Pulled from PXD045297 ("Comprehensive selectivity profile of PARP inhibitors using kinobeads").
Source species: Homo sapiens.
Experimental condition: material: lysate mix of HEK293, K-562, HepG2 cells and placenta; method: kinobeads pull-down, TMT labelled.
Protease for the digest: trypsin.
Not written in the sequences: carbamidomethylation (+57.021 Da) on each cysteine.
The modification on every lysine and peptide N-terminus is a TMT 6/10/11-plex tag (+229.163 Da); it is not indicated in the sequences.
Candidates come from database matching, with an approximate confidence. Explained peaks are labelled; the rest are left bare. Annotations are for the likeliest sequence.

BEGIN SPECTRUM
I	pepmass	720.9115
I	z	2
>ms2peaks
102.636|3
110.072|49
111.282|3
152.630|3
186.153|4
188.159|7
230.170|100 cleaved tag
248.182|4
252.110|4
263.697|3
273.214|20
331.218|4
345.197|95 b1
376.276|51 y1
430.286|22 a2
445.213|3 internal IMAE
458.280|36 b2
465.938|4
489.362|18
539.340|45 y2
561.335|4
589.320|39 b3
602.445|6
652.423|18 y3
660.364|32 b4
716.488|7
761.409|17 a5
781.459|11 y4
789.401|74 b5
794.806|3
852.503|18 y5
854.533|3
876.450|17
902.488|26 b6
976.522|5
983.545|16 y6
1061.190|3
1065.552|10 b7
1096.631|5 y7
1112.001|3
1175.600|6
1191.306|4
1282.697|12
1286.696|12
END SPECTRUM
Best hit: DIMAEIYK, probability 99%
PTMs: only the fixed ones | Elemental formula: C60[13C]8H111N11[15N]2O18S | Precursor mass error: -1.1 ppm | Share of listed intensity explained: 75% | Cleavages seen: 7 of 7 | Observed mass: 1439.808 Da